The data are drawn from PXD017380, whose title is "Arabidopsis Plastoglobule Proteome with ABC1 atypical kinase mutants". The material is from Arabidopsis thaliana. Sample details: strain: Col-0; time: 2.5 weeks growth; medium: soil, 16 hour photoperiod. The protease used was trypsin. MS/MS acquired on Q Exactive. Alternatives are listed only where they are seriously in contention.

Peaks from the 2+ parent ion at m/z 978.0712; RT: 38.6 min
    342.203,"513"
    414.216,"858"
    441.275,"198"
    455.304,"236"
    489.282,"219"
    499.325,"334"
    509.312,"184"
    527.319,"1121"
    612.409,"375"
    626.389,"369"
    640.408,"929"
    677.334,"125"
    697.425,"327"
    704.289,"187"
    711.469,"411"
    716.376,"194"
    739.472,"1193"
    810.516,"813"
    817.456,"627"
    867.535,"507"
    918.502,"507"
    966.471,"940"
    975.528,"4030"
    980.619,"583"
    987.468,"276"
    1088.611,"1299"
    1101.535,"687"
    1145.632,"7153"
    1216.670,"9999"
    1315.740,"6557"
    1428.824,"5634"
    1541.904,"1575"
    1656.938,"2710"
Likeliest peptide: GKIDILVAGIGTGGTITGVGR
Posterior probability: 0.99
Modified residues: none
Chemical formula: C85H151N25O27
Error: +3.4 ppm
Bonds covered: 11 of 20
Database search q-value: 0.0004
Source protein: Cysteine synthase, chloroplastic/chromoplastic (OASB, P47999)
Position in protein: 241-261
Taxon: Arabidopsis thaliana
Measured neutral mass: 1954.128 Da
Marked peaks: y5 at 489.282; y9 at 817.456; y10 at 918.502; y11 at 975.528; y12 at 1088.611; y13 at 1145.632; y14 at 1216.670; y15 at 1315.740; y16 at 1428.824; y17 at 1541.904; y18 at 1656.938; b5 at 527.319; b6 at 640.408; b7 at 739.472; b8 at 810.516; b9 at 867.535; b10 at 980.619; b5-H2O at 509.312; a5 at 499.325; a6 at 612.409; internal IDI at 342.203; internal DILV at 441.275